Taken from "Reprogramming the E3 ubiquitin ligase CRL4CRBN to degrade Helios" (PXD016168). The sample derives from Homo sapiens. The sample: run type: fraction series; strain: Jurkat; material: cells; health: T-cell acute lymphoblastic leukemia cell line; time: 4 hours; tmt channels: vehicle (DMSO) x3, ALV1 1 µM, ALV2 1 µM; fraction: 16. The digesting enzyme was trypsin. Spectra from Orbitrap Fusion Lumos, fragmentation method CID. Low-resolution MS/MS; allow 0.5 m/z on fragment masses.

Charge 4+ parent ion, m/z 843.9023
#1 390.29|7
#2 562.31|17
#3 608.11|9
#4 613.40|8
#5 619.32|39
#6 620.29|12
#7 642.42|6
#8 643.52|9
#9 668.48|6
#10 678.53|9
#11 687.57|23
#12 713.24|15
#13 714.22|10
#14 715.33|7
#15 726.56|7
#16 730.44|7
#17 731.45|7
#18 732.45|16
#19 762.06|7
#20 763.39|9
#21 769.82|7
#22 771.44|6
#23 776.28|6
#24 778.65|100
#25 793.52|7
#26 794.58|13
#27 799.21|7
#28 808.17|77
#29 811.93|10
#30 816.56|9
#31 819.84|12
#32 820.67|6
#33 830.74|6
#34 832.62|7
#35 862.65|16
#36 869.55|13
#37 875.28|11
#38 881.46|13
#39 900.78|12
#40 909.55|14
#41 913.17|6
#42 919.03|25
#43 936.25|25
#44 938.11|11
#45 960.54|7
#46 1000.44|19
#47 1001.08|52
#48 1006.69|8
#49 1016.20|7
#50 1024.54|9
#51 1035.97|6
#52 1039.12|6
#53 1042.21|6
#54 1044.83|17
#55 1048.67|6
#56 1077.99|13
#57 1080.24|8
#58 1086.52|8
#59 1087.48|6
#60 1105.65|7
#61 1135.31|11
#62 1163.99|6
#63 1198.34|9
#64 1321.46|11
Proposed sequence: (tmt)-LQAALDDEEAGGRPAM(ox)EPGN(deam)GSLDLGGDSAGR
Confidence in the match: moderate
Fragment annotation:
390.29 y4
562.31 y6
619.32 y7
732.45 y8
960.54 y10
687.57 y15²⁺
909.55 y19²⁺
1016.20 y21²⁺
1044.83 y22²⁺
1080.24 y23²⁺
613.40 b4
726.56 b5
643.52 b10²⁺
778.65 b13²⁺
862.65 b15²⁺
936.25 b16²⁺
1000.44 b17²⁺
1077.99 b19²⁺
1135.31 b20²⁺
1321.46 b24²⁺
1086.52 y12-H2O
816.56 y17-H2O²⁺
1198.34 b22-H2O²⁺
620.29 y7 13C